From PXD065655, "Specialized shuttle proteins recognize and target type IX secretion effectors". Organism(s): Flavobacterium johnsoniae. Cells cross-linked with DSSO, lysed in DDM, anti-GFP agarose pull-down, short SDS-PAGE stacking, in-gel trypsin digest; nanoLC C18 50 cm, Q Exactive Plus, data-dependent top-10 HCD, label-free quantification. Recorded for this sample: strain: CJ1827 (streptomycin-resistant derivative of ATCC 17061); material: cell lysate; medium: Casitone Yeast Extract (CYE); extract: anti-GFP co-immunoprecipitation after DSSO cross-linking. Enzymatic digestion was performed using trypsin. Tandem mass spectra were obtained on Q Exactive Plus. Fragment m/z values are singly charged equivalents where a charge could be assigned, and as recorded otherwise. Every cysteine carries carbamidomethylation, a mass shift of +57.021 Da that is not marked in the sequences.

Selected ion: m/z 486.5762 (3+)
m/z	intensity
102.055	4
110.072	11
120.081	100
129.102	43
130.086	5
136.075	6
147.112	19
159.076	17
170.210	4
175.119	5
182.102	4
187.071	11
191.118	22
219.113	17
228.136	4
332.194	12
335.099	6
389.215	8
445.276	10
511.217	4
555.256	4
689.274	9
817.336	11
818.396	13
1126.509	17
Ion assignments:
147.112  y1 +K
389.215  y4 +GNA
818.396  y8
219.113  b2 +FA
332.194  b3 +I
1126.509  b11
129.102  y1-H2O
130.086  y1-NH3
555.256  b11-NH3++
191.118  a2
110.072  immonium H
120.081  immonium F
Ranking:
  FAINGHTDNVGNAK | high
Modifications: none
Calculated mass: 1456.7059 Da
Share of listed intensity explained: 74%
Bond coverage: 6 of 13
Neutral mass: 1456.707 Da
Stretches of unproven order: F1-A2, N4-H6, T7-V10, N12-A13